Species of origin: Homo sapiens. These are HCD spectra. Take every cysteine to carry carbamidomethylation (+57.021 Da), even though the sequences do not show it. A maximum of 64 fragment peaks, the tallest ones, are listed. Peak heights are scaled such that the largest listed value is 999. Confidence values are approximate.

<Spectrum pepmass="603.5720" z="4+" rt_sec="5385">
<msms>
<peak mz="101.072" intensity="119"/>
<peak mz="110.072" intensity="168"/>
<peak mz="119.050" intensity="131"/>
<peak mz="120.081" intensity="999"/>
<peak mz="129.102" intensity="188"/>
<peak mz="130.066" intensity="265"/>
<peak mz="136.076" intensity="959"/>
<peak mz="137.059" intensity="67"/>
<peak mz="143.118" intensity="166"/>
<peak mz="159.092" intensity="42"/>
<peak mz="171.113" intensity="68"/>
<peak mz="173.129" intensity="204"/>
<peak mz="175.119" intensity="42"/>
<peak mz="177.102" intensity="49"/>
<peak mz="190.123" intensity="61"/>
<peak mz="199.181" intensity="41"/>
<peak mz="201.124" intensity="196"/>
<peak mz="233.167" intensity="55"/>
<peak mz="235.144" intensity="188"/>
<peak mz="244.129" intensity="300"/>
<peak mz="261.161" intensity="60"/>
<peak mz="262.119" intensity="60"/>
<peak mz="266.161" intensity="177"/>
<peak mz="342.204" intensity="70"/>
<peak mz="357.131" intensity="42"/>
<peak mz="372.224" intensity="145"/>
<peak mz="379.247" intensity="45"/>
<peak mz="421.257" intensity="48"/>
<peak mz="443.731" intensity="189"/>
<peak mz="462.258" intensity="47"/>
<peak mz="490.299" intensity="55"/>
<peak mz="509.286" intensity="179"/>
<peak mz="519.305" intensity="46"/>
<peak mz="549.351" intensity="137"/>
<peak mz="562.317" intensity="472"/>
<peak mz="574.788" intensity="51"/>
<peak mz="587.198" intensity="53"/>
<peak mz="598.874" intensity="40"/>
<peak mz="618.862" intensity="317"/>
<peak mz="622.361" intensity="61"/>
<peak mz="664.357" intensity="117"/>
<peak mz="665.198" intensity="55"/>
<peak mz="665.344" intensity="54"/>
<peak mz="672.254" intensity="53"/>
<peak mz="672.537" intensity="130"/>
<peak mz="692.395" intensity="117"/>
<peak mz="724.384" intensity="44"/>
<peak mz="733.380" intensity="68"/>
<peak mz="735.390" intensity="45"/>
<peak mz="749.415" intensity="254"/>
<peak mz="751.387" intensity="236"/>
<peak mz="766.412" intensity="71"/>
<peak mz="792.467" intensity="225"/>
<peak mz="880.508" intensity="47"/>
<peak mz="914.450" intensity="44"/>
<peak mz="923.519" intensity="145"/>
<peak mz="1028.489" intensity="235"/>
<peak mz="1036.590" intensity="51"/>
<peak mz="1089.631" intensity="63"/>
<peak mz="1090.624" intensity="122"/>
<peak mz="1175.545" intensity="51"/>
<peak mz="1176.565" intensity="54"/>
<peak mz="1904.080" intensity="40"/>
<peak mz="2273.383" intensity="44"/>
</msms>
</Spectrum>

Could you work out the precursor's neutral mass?
Mass (neutral) 2410.259 Da, computed as (m/z − 1.00728) × 4.

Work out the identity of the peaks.
244.13,y2
372.22,y3
509.29,y4
622.36,y5
792.47,y7
923.52,y8
462.26,y8²⁺
1036.59,y9
562.32,y10²⁺
618.86,y11²⁺
692.40,y12²⁺
749.42,y14²⁺
171.11,b2
421.26,b4
664.36,b6
751.39,b7
914.45,b8
1028.49,b10
1175.55,b11
733.38,b7-H2O
143.12,a2
173.13,int(LS-CO)
201.12,int(LS)
233.17,int(FL-CO)
261.16,int(FL)
262.12,int(GGF)
266.16,int(HK)
379.25,int(IHK)
101.07,imm. Q
110.07,imm. H
120.08,imm. F
136.08,imm. Y
159.09,imm. W

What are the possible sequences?
VAIHGWSYGGFLSLMGLIHKPQ - firm

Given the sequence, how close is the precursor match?
The error is -1.3 ppm relative to the theoretical m/z of 603.5728.

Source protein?
Dipeptidyl peptidase 9 (DPP9, Q86TI2), residues 724 to 745.